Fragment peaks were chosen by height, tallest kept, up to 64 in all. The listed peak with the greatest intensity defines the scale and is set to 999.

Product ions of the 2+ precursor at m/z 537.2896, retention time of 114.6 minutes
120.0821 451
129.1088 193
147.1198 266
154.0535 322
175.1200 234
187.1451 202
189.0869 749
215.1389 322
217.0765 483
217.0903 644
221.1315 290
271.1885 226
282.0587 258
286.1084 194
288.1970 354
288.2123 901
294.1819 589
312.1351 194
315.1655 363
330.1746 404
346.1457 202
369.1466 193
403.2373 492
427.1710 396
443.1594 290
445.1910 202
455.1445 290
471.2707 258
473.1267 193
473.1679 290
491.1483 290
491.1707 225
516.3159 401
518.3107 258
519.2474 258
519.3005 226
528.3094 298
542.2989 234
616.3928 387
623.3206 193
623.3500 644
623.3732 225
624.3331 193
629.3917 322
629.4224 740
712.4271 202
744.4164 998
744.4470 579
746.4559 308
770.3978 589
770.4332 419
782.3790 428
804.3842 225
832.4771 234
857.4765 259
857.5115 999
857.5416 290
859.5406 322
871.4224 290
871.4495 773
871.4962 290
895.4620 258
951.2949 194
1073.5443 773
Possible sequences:
* TLDDLFPPR (prob. 0.90)
Molecular formula: C49H76N12O15 | Share of listed intensity explained: 17% | Species: Mus musculus
Peak labels: 120.08 [immonium F]; 175.12 [y1]; 187.15 [a2]; 215.14 [b2]; 330.17 [b3]; 427.17 [b4-H2O]; 445.19 [b4]; 516.32 [y4]; 629.39 [y5]; 744.42 [y6]

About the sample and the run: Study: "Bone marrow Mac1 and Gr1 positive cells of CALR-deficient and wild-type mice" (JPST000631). The sample comes from Mus musculus. Sample conditions: material: bone marrow Mac1+ Gr1+ cells; genotype: hematopoietic Calr knockout (Mx-cre;Calr f/-). Protease for the digest: trypsin. Which instrument? TripleTOF 5600.